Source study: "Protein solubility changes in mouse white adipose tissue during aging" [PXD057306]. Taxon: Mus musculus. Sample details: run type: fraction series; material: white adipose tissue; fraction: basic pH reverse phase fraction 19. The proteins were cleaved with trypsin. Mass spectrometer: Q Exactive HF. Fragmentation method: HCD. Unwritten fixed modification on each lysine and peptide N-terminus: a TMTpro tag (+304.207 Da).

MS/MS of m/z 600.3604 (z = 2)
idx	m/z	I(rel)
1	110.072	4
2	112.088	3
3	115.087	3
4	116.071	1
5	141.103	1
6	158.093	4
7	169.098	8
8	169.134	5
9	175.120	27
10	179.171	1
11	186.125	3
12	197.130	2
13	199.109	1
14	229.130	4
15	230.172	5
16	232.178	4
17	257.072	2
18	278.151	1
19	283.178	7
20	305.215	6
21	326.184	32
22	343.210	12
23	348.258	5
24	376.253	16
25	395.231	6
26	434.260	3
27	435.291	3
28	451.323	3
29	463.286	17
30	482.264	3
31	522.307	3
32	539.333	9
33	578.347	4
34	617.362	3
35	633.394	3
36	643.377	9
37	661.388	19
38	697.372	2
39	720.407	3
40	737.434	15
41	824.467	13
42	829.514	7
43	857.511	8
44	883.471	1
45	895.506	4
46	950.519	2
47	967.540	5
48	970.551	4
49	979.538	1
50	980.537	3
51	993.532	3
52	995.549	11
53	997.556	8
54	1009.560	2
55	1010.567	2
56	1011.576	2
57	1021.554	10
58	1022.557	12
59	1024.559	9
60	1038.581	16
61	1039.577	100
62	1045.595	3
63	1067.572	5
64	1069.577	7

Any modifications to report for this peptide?
Nope.

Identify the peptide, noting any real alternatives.
1. ASPTPVPAR 0.99

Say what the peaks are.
{"175.120": "y1 +R", "343.210": "y3 +PA", "539.333": "y5 +PV", "737.434": "y7 +PT", "824.467": "y8 +S", "376.253": "b1 +A", "463.286": "b2 +S", "661.388": "b4 +PT", "857.511": "b6 +PV", "158.093": "y1-NH3", "229.130": "y2-NH3", "326.184": "y3-NH3", "522.307": "y5-NH3", "720.407": "y7-NH3", "643.377": "b4-H2O", "348.258": "a1", "435.291": "a2", "633.394": "a4", "829.514": "a6", "395.231": "int. PTPV", "112.088": "imm R-NH3", "305.215": "tag ion"}

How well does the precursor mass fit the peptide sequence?
The expected m/z is 600.3570, making the error +5.7 ppm.

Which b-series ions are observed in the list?
b1, b2, b4 and b6.

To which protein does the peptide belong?
Ciliary rootlet coiled-coil protein 2 (Crocc2, F6XLV1), residues 53 to 61.